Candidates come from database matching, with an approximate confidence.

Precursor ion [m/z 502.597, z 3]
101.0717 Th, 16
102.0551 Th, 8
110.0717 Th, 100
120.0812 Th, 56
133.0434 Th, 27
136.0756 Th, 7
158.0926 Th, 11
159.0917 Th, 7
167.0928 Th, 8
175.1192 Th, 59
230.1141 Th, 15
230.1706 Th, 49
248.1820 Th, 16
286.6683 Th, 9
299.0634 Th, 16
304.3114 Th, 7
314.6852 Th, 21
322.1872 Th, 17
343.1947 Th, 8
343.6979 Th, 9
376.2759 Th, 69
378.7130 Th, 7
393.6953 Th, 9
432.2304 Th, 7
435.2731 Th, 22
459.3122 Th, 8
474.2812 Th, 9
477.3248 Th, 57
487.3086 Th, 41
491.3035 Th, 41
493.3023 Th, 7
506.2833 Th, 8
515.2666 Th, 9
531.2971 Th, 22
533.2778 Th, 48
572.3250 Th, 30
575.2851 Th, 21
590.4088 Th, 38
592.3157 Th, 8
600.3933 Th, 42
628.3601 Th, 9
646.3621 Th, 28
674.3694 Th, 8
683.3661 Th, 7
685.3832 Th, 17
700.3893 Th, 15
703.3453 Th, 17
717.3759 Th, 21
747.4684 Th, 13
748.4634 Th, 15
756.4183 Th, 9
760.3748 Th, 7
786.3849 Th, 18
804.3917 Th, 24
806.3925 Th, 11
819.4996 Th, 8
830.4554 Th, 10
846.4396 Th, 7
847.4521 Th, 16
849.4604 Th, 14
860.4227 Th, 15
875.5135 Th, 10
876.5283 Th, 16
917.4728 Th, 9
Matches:
1. (tmt)-DSTLC(cam)QHLFR (prob. 99%)
Modifications: a TMT 6/10/11-plex tag on the N-terminus and carbamidomethylation on C5
Theoretical neutral mass: 1504.7659 Da
Explained intensity: 39%
Backbone bonds with an ion: 8 of 9
Source protein: GATOR2 complex protein WDR24 (Wdr24, A0A8I6AND7)
Residues: 320-329
Organism: Rattus norvegicus
Neutral mass: 1504.769 Da
Fragment matches: 110.0717 -> imm. H | 175.1192 -> y1 | 120.0812 -> imm. F | 230.1706 -> whole tag | 533.2778 -> b3 | 646.3621 -> b4 | 133.0434 -> imm. C(cam) | 435.2731 -> y3 | 322.1872 -> y2 | 101.0717 -> imm. Q | 700.3893 -> y5 | 860.4227 -> y6 | 158.0926 -> y1-NH3 | 806.3925 -> b5 | 286.6683 -> y4^2 | 515.2666 -> b3-H2O | 432.2304 -> b2 | 683.3661 -> y5-NH3
Further peaks fit a co-eluting peptide: (tmt)-SGIIFAGHDK(tmt) (3+, m/z 501.63): 376.2759 -> y1 | 487.3086 -> b3 | 491.3035 -> y2 | 600.3933 -> b4 | 628.3601 -> y3 | 685.3832 -> y4 | 756.4183 -> y5

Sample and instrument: Organism(s): Rattus norvegicus. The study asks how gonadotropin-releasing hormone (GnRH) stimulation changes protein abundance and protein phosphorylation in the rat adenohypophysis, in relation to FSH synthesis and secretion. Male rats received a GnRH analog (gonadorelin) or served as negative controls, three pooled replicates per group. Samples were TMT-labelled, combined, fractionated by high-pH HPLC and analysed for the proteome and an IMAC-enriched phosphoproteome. Adenohypophysis lysed in 8 M urea, reduced, alkylated, trypsin digested, TMT labelled, high-pH reverse-phase fractionated, IMAC phosphopeptide enrichment; EASY-nLC 1200 nanoLC coupled to Q Exactive HF-X, DDA, MaxQuant. Recorded for this sample: material: adenohypophysis; multiplexed conditions: negative control and GnRH (gonadorelin) treated. The proteins were cleaved with trypsin. Fragmentation: HCD.